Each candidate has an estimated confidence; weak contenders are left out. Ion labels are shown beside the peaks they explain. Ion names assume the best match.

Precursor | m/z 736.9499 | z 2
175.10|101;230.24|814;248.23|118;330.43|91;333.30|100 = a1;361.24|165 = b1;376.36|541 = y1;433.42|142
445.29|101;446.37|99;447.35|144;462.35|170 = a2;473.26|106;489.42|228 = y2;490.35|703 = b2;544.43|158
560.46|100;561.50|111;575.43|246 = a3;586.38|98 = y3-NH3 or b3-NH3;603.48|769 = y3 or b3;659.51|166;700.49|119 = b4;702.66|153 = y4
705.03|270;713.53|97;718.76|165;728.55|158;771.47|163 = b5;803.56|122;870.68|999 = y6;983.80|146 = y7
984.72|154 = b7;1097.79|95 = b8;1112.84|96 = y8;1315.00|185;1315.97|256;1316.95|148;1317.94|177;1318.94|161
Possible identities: {"(tmt)-MELPAVNLK(tmt)": "very high"}
Modifications: a TMT 6/10/11-plex tag on the N-terminus and a TMT 6/10/11-plex tag on K9 | Elemental formula: C61[13C]8H119N13[15N]2O17S | Monoisotopic mass: 1471.8838 Da | Precursor mass error: +1.0 ppm | Explained intensity: 55% | Bond coverage: 7 of 8 | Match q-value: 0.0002 | Neutral mass: 1471.885 Da

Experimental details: Species sampled: Homo sapiens. Peptides were generated by digestion with trypsin. Instrument: Orbitrap Fusion, HCD. Expect fragment mass errors of up to 0.5 m/z.